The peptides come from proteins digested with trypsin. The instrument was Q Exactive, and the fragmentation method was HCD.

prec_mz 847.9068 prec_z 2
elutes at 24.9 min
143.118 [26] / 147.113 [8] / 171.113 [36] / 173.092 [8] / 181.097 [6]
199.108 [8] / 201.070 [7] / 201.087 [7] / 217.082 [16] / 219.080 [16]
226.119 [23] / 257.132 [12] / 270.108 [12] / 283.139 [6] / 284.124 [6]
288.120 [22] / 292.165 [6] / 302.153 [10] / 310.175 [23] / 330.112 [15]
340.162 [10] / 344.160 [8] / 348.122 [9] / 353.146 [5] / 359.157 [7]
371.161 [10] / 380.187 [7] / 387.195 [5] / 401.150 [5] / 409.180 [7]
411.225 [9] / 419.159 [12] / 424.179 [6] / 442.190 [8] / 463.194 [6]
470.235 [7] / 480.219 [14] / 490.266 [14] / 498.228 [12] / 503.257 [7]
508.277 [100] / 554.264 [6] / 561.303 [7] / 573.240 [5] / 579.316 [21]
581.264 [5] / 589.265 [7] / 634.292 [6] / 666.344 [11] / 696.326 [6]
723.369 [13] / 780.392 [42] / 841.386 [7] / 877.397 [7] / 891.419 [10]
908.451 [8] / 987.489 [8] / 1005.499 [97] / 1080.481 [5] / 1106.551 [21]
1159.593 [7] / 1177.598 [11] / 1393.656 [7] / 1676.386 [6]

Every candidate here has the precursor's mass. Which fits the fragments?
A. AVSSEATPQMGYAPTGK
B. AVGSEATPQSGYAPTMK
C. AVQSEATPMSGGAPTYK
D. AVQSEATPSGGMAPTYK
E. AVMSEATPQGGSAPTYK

(E)

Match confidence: high
Identified fragments:
ion	m/z
a2	143.118
y1	147.113
b2	171.113
internal AT	173.092
internal TP-H2O	181.097
internal TP	199.108
internal MS-H2O	201.070
internal EA	201.087
internal SE	217.082
internal MS	219.080
internal PQ	226.119
internal SEA-H2O	270.108
internal PQG	283.139
internal SEA	288.120
y2-H2O	292.165
b3	302.153
y2	310.175
internal MSE-H2O	330.112
internal PQGG	340.162
internal MSE	348.122
y3	411.225
internal MSEA	419.159
y4-H2O	490.266
internal PQGGSA	498.228
y10^2	503.257
y4	508.277
y5-H2O	561.303
y5	579.316
b6	589.265
y6	666.344
y7	723.369
y8	780.392
y9-NH3	891.419
y9	908.451
y10-H2O	987.489
y10	1005.499
y11	1106.551
y12	1177.598
y14	1393.656